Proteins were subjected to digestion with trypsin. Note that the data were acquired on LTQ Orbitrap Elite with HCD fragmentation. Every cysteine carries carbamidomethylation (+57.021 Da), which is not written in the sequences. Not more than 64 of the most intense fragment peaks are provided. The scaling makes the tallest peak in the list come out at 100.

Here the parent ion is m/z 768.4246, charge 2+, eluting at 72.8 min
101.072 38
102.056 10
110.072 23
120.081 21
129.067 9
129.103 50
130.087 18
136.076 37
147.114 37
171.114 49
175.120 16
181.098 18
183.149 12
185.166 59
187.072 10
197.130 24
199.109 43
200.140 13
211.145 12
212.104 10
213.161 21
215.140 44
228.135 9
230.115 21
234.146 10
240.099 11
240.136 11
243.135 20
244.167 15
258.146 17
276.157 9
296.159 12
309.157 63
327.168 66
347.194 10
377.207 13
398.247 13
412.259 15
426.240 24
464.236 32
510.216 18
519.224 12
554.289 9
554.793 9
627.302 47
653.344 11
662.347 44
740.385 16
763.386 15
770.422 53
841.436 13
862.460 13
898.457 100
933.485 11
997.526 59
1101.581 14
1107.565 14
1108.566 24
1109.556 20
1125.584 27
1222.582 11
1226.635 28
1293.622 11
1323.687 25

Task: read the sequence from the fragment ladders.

The precursor at m/z 768.4246, charge 2+, has a neutral mass of 1534.835 Da.

y ladder from the C-terminus, baseline water + proton = 19.018:
y1 147.114: +128.096 = K
y2 276.157: +129.043 = E
y3 377.207: +101.050 = T
y4 464.236: +87.029 = S
y5 627.302: +163.066 = Y
y6 740.385: +113.083 = L/I
y7 841.436: +101.051 = T
y8 898.457: +57.021 = G
y9 997.526: +99.069 = V
y10 1125.584: +128.058 = Q
y11 1226.635: +101.051 = T
y12 1323.687: +97.052 = P
The whole peptide (MH+) lies 212.15 above the last y ion, matching possibly L/I + V (order not shown)

Reading, N- to C-terminus: [gap 212.15]PTQVGTLYSTEK (unresolved stretches are given as masses). Any L could be I.

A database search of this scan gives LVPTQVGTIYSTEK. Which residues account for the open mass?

The gap of 212.15 is LV, calculated 212.152.
Whole peptide: calculated 1534.824 Da, measured 1534.835.

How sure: 0.99
Interpreted peaks:
y1 147.11
y2 276.16
y3 377.21
y4 464.24
y5 627.30
y6 740.39
y7 841.44
y8 898.46
y9 997.53
y10 1125.58
y11 1226.64
y12 1323.69
y12^2 662.35
b2 213.16
y1-18 129.10
y1-17 130.09
y2-18 258.15
y10-18 1107.57
y10-17 1108.57
y10-18^2 554.29
y12-18^2 653.34
a2 185.17
internal-PT-28 171.11
internal-PT-18 181.10
internal-VP 197.13
internal-PT 199.11
internal-QV-28 200.14
internal-TQ-18 212.10
internal-TI 215.14
internal-QV 228.14
internal-TQ 230.12
internal-PTQ-18 309.16
internal-PTQ 327.17
internal-VPTQ 426.24
imm Q 101.07
imm E 102.06
imm Y 136.08
y10-18^2 iso1 554.79